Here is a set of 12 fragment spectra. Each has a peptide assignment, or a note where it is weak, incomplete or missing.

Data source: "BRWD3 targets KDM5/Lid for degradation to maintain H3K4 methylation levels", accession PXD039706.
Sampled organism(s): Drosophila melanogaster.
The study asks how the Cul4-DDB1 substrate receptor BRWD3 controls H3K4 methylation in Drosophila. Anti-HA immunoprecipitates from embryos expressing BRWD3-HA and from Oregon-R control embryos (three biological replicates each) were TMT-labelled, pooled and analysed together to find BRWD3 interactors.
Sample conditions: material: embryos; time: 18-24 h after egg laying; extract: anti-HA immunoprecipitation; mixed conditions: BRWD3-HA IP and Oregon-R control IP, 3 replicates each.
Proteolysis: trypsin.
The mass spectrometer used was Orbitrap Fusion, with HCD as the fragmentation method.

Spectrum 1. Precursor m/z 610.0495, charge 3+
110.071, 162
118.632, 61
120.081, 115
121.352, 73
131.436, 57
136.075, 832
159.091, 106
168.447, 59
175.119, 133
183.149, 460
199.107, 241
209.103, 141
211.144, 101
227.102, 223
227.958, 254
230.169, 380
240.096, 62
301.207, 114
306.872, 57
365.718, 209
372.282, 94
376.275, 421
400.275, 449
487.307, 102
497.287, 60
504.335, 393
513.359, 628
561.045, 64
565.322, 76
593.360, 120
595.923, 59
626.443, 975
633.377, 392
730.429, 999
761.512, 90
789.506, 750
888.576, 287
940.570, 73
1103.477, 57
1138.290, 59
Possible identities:
  [+229.1629]-AVIIYVPIPQ[+0.9840]QK[+229.1629] - confident
Peak annotations:
730.429	y4
626.443	b4
136.075	immonium Y
789.506	b5
513.359	b3
183.149	int. PI-CO
400.275	b2
376.275	y1
504.335	y2
633.377	y3
230.169	whole tag
888.576	b6
199.107	int. PQ[+0.9840]-CO
227.102	int. PQ[+0.9840]
365.718	y4^2
301.207	b1
487.307	y2-NH3
211.144	int. PI
372.282	a2
761.512	a5
940.570	y6

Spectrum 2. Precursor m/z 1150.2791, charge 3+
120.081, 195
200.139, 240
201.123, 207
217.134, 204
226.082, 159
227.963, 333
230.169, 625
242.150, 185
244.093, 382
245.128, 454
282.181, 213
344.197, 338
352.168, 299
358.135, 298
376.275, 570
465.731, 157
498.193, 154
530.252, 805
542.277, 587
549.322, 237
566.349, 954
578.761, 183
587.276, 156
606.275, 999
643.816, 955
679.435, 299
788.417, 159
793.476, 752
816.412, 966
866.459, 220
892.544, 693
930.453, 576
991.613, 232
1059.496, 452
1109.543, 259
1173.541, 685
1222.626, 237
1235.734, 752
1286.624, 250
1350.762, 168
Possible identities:
  [+229.1629]-NM[+15.9949]DPLNENIVSLLQGSQDPFVVNIW[+3.9949]K[+229.1629] - fairly confident
Peak annotations:
606.275	b3
816.412	b5
566.349	y2
1235.734	y8
793.476	y4
892.544	y5
1173.541	b8
230.169	whole tag
542.277	b3-CH4SO
930.453	b6
376.275	y1
245.128	int. PF
1059.496	b7
244.093	int. NE
344.197	int. PFV
679.435	y3
358.135	int. NEN
1109.543	b8-CH4SO
1286.624	b9
1222.626	b9-CH4SO
549.322	y2-NH3
991.613	y6
866.459	b6-CH4SO
201.123	int. SL
217.134	int. PF-CO
120.081	immonium F
242.150	int. LQ
1350.762	y9
788.417	a5
226.082	int. NE-H2O

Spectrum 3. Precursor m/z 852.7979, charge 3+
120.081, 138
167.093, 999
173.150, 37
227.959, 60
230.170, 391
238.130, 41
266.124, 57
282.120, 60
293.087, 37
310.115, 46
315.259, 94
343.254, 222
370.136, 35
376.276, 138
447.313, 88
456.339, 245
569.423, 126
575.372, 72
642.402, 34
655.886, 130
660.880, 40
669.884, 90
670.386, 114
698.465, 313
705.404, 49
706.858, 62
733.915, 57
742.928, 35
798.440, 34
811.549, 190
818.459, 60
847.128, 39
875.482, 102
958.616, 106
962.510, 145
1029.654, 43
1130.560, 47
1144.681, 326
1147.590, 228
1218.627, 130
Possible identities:
  [+229.1629]-LLIEIFADH[+57.0215]AGQSGGGEQAK[+229.1629] - fairly confident
Peak annotations:
230.170	whole tag
1144.681	b8
698.465	b4
456.339	b2
1147.590	y10
343.254	b1
811.549	b5
962.510	y8
376.276	y1
120.081	immonium F
1218.627	y11
569.423	b3
670.386	b9^2 M+1
958.616	b6
875.482	y7
315.259	a1
669.884	b9^2
447.313	y2
575.372	y3
706.858	y12^2
818.459	y6
282.120	int. DH[+57.0215]-CO
266.124	int. H[+57.0215]A
733.915	b11^2
705.404	b10^2
1130.560	y10-NH3
310.115	int. DH[+57.0215]
1029.654	b7
238.130	int. H[+57.0215]A-CO
660.880	b9-H2O^2
847.128	parent-NH3^3

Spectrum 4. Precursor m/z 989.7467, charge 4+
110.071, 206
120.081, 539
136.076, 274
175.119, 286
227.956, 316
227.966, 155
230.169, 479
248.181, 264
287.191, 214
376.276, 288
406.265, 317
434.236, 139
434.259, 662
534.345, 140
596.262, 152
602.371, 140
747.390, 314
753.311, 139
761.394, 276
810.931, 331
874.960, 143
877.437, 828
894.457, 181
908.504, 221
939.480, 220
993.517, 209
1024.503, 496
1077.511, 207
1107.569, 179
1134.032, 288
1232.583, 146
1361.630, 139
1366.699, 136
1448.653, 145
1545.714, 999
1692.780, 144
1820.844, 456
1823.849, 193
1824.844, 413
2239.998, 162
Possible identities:
  [+229.1629]-NNDALH[+57.0215]ASLEGLVQEC[+57.0215]DNPLLQTLFPSGSSTSVR - doubtful
  [+229.1629]-NNDALHASLE[+57.0215]GLVQEC[+57.0215]DNPLLQTLFPSGSSTSVR - doubtful
Same sequence; the site is what is uncertain.
Peak annotations for the first candidate:
877.437	y9
120.081	immonium F
1024.503	y10
230.169	whole tag
810.931	b13^2
1134.032	b18^2
175.119	y1
761.394	b12^2
939.480	b15^2
110.071	immonium H
874.960	b14^2
1366.699	y13

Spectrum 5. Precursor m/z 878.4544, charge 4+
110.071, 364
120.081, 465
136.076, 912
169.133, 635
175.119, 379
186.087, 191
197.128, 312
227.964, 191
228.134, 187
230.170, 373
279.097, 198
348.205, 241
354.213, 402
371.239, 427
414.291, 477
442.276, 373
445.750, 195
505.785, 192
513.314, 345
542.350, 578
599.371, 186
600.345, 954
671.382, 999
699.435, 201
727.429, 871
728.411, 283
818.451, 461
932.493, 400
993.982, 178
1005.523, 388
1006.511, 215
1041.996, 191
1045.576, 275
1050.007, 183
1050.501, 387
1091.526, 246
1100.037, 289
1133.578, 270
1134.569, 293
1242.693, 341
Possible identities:
  [+229.1629]-AIQGQYDQLGGSSQAHN[+0.9840]GGVAPVLNFASAAPVR - leaning
  [+229.1629]-AIQGQYDQLGGSSQ[+0.9840]AHNGGVAPVLNFASAAPVR - doubtful
Same sequence; the site is what is uncertain.
Peak annotations for the first candidate:
671.382	y7
600.345	y6
136.076	immonium Y
727.429	b5
169.133	int. PV-CO
542.350	b3
414.291	b2
120.081	immonium F
818.451	y8
371.239	y3
354.213	y3-NH3
932.493	y9
1005.523	b7
1050.501	b19^2
175.119	y1
442.276	y4
230.170	whole tag
110.071	immonium H
513.314	y5
197.128	int. PV
1100.037	b20^2
1045.576	y10
1133.578	b8
1091.526	b20-NH3^2
699.435	a5
279.097	int. YD
186.087	int. QG
1041.996	b19-NH3^2
228.134	int. LN
599.371	b4

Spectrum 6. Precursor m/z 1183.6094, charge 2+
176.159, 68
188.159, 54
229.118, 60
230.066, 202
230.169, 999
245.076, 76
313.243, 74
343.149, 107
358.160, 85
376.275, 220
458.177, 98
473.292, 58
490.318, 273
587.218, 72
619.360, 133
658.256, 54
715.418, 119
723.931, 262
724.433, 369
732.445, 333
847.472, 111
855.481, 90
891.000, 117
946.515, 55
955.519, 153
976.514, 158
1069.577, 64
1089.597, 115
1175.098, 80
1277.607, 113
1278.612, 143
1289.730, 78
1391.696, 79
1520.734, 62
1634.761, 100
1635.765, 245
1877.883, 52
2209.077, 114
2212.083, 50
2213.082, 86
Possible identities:
  [+229.1629]-ELDEAFDK[+100.0160]IEDLENK[+229.1629] - fairly confident
Peak annotations:
230.169	whole tag
732.445	y4
490.318	y2
376.275	y1
976.514	y6
1278.612	b8 M+1
619.360	y3
715.418	y4-NH3
1089.597	y7
1277.607	b8
847.472	y5
1634.761	b11
358.160	int. LDE
1175.098	parent-NH3^2
473.292	y2-NH3
1877.883	y13-NH3

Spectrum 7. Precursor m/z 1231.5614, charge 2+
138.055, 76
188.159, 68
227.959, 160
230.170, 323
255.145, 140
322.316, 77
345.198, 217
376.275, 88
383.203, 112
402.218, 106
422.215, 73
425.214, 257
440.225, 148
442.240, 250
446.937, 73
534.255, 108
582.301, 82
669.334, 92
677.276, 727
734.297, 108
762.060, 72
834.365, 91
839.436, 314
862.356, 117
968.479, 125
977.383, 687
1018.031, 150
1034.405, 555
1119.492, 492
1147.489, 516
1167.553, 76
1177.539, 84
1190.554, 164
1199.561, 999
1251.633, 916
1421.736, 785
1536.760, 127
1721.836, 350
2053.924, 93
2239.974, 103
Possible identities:
  [+229.1629]-DGC[+57.0215]DGQDGIP[+15.9949]GLEGLSGM[+15.9949]P[+15.9949]GPR - doubtful
Peak annotations:
1199.561	parent-CH4SO^2
1251.633	y13-CH4SO
1421.736	y15-CH4SO
677.276	b4
977.383	b7
1034.405	b8
1147.489	b9
1119.492	a9
1721.836	y18-CH4SO
230.170	whole tag
839.436	y9-CH4SO
425.214	y4-NH3
442.240	y4
345.198	b1
255.145	y2-NH3
1536.760	y16-CH4SO
968.479	y10-CH4SO
862.356	b6
534.255	a3
734.297	b5
402.218	b2
2053.924	y21-CH4SO
669.334	y7-CH4SO
834.365	a6
582.301	y6-CH4SO

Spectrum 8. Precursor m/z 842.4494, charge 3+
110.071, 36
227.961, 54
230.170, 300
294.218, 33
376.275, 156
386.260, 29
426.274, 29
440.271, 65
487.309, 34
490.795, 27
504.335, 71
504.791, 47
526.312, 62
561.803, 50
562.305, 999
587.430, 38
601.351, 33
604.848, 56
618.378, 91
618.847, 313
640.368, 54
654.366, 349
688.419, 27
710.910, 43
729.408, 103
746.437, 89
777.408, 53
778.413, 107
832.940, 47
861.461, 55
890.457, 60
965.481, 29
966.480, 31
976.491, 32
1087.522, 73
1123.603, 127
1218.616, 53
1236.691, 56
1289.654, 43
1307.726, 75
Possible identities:
  [+229.1629]-K[+229.1629]YEEDLALT[+27.9949]DDQNQK[+229.1629] - fairly confident
Peak annotations:
562.305	b5^2
654.366	b7^2
618.847	b6^2
230.170	whole tag
376.275	y1
1123.603	b5
729.408	y4-NH3
618.378	y3
746.437	y4
1307.726	b7
1087.522	y7-H2O
504.335	y2
440.271	b3^2
890.457	b11^2
1236.691	b6
861.461	y5
1218.616	y8
832.940	b10^2
504.791	b4^2
710.910	b8^2
1289.654	y9
587.430	b1
487.309	y2-NH3
294.218	b1^2
601.351	y3-NH3
976.491	y6

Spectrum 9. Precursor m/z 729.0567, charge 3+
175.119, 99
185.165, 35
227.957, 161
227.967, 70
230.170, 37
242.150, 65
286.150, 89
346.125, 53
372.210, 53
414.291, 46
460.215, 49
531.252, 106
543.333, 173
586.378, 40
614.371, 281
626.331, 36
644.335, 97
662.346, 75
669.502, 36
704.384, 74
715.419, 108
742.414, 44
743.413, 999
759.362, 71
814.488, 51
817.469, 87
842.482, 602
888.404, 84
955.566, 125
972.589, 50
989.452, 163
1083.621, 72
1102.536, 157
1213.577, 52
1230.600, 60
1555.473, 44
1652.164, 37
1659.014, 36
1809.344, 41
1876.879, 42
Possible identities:
  [+229.1629]-ALEAEVLQLTEDLASSE[-18.0106]R - tentative
  [+229.1629]-ALEAEVLQLTEDLAS[-18.0106]SER - doubtful
  [+229.1629]-ALEAEVLQLTEDLASS[-18.0106]ER - doubtful
Same sequence; the site is what is uncertain.
Peak annotations for the first candidate:
743.413	b5
842.482	b6
614.371	b4
543.333	b3
989.452	y9
1102.536	y10
955.566	b7
715.419	a5
531.252	y5
175.119	y1
644.335	y6
286.150	y2
888.404	y8
1083.621	b8
759.362	y7
242.150	int. LQ
1230.600	y11
346.125	int. TED
1213.577	y11-NH3
814.488	a6
460.215	y4
414.291	b2
586.378	a4
230.170	whole tag
626.331	y6-H2O

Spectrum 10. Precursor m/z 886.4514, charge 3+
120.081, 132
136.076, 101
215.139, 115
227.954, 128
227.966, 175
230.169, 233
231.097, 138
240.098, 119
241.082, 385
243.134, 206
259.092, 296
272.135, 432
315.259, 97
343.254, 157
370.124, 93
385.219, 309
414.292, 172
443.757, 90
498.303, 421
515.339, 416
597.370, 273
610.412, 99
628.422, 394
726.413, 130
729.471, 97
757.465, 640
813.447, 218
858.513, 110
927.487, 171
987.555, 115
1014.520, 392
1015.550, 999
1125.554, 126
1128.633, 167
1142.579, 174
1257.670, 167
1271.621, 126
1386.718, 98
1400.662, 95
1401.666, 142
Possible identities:
  [+229.1629]-IATLEEELEEEQSNSEVLLD[-18.0106]R - fairly confident
Peak annotations:
1015.550	b7
757.465	b5
272.135	y2
498.303	y4
515.339	b3
628.422	b4
1014.520	y9
241.082	int. EE-H2O
385.219	y3
259.092	int. EE
597.370	y5
230.169	whole tag
813.447	y7
243.134	int. LE
1142.579	y10
414.292	b2
927.487	y8
1257.670	b9
1128.633	b8
343.254	b1
1401.666	y12 M+1
231.097	int. EE-CO
726.413	y6
1125.554	y10-NH3
1271.621	y11
987.555	a7
215.139	int. TL
610.412	b4-H2O
1386.718	b10
315.259	a1
729.471	a5
1400.662	y12

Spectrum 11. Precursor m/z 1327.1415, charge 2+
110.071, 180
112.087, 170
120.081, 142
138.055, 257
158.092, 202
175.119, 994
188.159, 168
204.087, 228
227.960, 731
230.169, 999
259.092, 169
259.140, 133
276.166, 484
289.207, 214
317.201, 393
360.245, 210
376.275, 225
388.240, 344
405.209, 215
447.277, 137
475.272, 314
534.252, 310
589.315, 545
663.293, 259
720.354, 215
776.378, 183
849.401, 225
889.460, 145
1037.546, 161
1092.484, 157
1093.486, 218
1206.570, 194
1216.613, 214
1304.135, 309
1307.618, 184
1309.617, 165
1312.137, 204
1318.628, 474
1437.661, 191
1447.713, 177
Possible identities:
  [+229.1629]-SASNM[+15.9949]E[+14.0157]SQLTEAQQLLEEETR - tentative
  [+229.1629]-SASNM[+15.9949]ESQLTE[+14.0157]AQQLLEEETR - tentative
Same sequence; the site is what is uncertain.
Peak annotations for the first candidate:
230.169	whole tag
175.119	y1
589.315	b4
276.166	y2
1318.628	parent-NH3^2
317.201	b1
388.240	b2
475.272	b3
534.252	y4
663.293	y5
405.209	y3
1216.613	y10
289.207	a1
360.245	a2
158.092	y1-NH3
1437.661	b11
776.378	y6
112.087	immonium R-NH3
259.092	int. EE
889.460	y7
447.277	a3
259.140	y2-NH3

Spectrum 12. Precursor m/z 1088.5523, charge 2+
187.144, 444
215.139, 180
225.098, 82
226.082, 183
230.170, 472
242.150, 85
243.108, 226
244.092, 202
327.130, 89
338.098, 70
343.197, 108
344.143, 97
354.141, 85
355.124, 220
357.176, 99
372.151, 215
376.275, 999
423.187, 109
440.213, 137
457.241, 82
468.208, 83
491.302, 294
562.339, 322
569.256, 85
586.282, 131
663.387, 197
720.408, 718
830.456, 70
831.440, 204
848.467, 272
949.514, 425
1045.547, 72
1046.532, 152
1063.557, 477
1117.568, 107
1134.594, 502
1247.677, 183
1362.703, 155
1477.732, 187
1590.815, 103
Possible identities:
  TLQNELDDLANTQGTADK[+229.1629] - confident
Peak annotations:
376.275	y1
720.408	y5
1134.594	y9
1063.557	y8
230.170	whole tag
187.144	a2
949.514	y7
562.339	y3
491.302	y2
848.467	y6
243.108	int. QN
372.151	int. QNE
831.440	y6-NH3
244.092	int. NE
663.387	y4
1477.732	y12
1247.677	y10
226.082	int. NE-H2O
215.139	b2
1362.703	y11
1046.532	y8-NH3
440.213	b4-NH3
586.282	b5
343.197	b3
1117.568	y9-NH3
1590.815	y13
357.176	int. NEL
344.143	int. LDD
242.150	int. LQ
354.141	int. QNE-H2O
569.256	b5-NH3
457.241	b4
1045.547	y8-H2O
830.456	y6-H2O